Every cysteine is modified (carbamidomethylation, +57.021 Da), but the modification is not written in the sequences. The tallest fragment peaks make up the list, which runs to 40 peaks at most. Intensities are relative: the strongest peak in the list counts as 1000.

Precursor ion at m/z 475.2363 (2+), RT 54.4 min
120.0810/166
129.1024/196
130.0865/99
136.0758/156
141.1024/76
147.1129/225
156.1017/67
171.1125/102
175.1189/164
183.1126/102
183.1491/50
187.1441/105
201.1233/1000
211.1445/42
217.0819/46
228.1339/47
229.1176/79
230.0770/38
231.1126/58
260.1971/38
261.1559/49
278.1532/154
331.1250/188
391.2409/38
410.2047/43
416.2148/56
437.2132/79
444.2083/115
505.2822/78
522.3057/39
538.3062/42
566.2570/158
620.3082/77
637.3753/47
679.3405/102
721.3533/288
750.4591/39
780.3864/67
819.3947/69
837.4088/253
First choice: DLTDNLMK
Chance of being right: 99%
PTMs: none
Calculated monoisotopic mass: 948.4586 Da
Mass error: -0.6 ppm
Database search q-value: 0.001
Stretches of unproven order: D1-L2
Peak annotations: 147.1129: y1; 278.1532: y2; 391.2409: y3; 505.2822: y4; 620.3082: y5; 721.3533: y6; 229.1176: b2; 129.1024: y1-H2O; 130.0865: y1-NH3; 201.1233: a2; 217.0819: internal TD; 228.1339: internal NL; 230.0770: internal DN; 331.1250: internal TDN; 444.2083: internal LTDN

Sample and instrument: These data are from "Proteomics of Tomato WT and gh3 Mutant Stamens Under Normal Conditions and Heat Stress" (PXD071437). Species sampled: Solanum lycopersicum. Experimental condition: strain: Micro-Tom; material: stamens from 10 mm floral buds. Digestion protease: trypsin. Measured on Q Exactive.